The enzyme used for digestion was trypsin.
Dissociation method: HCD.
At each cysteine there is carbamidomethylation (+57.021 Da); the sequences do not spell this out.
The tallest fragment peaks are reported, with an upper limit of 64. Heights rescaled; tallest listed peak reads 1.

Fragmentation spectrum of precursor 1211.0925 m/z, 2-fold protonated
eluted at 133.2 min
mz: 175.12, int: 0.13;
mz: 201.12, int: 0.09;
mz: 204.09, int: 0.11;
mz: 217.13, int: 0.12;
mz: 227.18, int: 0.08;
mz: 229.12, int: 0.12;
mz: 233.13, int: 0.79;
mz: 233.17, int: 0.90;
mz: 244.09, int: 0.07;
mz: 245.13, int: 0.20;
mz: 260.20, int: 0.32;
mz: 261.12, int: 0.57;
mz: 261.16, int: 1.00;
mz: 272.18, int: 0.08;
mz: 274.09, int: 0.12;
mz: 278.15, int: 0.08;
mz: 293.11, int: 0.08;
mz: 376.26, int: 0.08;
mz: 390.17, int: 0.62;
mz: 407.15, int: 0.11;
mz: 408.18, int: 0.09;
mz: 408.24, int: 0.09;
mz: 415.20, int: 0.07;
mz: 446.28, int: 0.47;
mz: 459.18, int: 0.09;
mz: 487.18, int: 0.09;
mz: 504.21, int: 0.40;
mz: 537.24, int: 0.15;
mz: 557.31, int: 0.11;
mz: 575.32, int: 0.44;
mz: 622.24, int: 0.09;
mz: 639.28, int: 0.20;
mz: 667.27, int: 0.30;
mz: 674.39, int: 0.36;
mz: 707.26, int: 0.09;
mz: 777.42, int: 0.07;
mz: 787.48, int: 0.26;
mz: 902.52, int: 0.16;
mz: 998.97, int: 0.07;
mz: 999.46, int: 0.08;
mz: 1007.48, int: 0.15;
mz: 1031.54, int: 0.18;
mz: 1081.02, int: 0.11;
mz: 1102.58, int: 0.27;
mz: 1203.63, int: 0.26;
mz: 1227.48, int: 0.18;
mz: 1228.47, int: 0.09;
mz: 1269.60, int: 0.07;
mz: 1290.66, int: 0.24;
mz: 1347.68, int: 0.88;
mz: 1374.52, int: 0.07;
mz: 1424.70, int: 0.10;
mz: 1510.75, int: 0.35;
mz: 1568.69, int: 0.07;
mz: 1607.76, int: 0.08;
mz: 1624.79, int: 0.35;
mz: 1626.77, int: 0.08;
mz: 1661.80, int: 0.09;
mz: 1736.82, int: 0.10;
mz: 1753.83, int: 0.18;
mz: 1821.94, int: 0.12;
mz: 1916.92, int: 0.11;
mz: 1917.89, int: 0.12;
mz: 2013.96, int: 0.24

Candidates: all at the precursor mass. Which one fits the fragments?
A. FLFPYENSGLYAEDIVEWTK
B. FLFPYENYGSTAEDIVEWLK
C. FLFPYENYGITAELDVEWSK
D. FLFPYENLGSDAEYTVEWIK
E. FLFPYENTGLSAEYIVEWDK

B, sequence FLFPYENYGSTAEDIVEWLK.

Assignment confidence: 99%
Ion assignments:
  201.12 int DI-CO
  217.13 int FP-CO
  229.12 int DI
  233.13 int PY-CO
  233.17 a2
  244.09 int EN
  245.13 int FP
  260.20 y2
  261.12 int PY
  261.16 b2
  293.11 int YE
  390.17 int PYE
  415.20 int VEW
  446.28 y3
  504.21 int PYEN
  537.24 int FPYE
  557.31 y4-H2O
  575.32 y4
  667.27 int PYENY
  674.39 y5
  787.48 y6
  998.97 y17-NH3 2+
  1007.48 y17 2+
  1031.54 y8
  1081.02 y18 2+
  1102.58 y9
  1203.63 y10
  1290.66 y11
  1347.68 y12
  1510.75 y13
  1607.76 y14-NH3
  1624.79 y14
  1753.83 y15
  2013.96 y17